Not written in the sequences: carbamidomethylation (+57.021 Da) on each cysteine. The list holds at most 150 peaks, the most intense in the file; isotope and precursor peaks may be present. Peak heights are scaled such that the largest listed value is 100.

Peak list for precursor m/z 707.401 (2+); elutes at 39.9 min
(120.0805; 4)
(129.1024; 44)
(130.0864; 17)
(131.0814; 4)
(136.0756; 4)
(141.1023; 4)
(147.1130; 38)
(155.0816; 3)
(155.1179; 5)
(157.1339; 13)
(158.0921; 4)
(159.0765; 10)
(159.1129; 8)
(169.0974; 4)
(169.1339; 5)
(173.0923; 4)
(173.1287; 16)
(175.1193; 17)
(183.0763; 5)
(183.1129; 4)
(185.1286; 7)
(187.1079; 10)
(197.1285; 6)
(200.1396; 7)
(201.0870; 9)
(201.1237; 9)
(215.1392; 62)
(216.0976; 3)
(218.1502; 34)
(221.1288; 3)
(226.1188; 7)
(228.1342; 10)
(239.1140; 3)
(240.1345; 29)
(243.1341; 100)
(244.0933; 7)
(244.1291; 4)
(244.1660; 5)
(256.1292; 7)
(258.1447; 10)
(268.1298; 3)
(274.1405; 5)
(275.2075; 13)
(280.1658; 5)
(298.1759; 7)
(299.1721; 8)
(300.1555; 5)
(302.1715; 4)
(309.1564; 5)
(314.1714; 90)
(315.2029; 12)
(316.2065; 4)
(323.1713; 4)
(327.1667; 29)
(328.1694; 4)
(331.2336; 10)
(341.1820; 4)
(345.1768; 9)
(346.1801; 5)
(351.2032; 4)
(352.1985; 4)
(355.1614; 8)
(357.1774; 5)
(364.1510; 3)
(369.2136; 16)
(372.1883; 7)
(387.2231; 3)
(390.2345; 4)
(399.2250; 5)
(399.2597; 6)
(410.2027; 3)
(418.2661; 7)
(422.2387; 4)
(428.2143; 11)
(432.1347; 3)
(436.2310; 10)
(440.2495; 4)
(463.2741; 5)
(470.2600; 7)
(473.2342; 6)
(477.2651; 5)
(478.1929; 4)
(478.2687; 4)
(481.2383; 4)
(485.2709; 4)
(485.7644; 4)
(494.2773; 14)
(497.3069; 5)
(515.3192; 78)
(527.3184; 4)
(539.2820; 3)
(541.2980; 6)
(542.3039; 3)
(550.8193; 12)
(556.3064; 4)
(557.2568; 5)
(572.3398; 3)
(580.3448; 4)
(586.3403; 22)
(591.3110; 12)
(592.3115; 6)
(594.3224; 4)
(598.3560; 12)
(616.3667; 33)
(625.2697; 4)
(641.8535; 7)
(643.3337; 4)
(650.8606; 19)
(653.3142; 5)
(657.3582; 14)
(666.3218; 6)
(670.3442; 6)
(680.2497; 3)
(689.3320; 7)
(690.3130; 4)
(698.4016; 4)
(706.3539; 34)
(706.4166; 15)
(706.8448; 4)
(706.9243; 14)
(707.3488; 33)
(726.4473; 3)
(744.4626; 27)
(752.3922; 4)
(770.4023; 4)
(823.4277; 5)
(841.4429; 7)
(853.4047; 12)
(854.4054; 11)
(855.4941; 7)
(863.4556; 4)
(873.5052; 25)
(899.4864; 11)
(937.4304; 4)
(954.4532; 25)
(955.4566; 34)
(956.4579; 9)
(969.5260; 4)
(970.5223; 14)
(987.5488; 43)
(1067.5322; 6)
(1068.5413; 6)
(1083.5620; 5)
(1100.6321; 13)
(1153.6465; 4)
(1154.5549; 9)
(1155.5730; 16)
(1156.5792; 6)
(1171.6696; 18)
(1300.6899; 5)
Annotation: 129.1024 is y1-H2O; 130.0864 is y1-NH3; 147.1130 is y1; 157.1339 is int. AL-CO; 173.0923 is int. EA-CO; 183.0763 is int. EA-H2O; 185.1286 is int. AL; 200.1396 is y2-H2O; 201.0870 is int. EA; 201.1237 is y2-NH3; 215.1392 is a2; 216.0976 is int. NE-CO; 218.1502 is y2; 228.1342 is int. LN; 240.1345 is int. EK-H2O; 243.1341 is b2; 244.0933 is int. NE; 258.1447 is int. EK; 280.1658 is int. PSL-H2O; 298.1759 is int. PSL; 299.1721 is int. ALN; 314.1714 is b3; 331.2336 is y3; 357.1774 is int. LNE; 369.2136 is int. PSLA; 372.1883 is int. NEK; 399.2250 is int. TPSL; 418.2661 is y4; 428.2143 is int. EALN; 473.2342 is int. NEKT; 485.2709 is y9-H2O^2; 485.7644 is y9-NH3^2; 494.2773 is y9^2; 497.3069 is y5-H2O; 515.3192 is y5; 541.2980 is b5; 542.3039 is b5 M+1; 550.8193 is y10^2; 586.3403 is y11^2; 598.3560 is y6-H2O; 616.3667 is y6; 641.8535 is y12-H2O^2; 650.8606 is y12^2; 653.3142 is b6-NH3; 670.3442 is b6; 698.4016 is p-H2O^2; 726.4473 is y7-H2O; 744.4626 is y7; 855.4941 is y8-H2O; 873.5052 is y8; 899.4864 is b8; 970.5223 is y9-NH3; 987.5488 is y9; 1083.5620 is b10; 1100.6321 is y10; 1171.6696 is y11
Plausible peptides: {"IEALNEKTPSLAK": "99%"}
Theoretical neutral mass: 1412.7875 Da; Source protein: Spectrin alpha chain, erythrocytic 1 (SPTA1, P02549); Location: 1903-1915; Protein's organism: Homo sapiens; Measured neutral mass: 1412.787 Da; Order taken from the database: none

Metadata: Sample origin: Homo sapiens. Sample details: clinical group: histologically normal; time: fetal; material: liver; extract: basic reversed-phase peptide fractionation; method: basic reversed-phase fractionation, LTQ Orbitrap Elite; fraction: 19. The protease used was trypsin. Tandem mass spectra were obtained by HCD.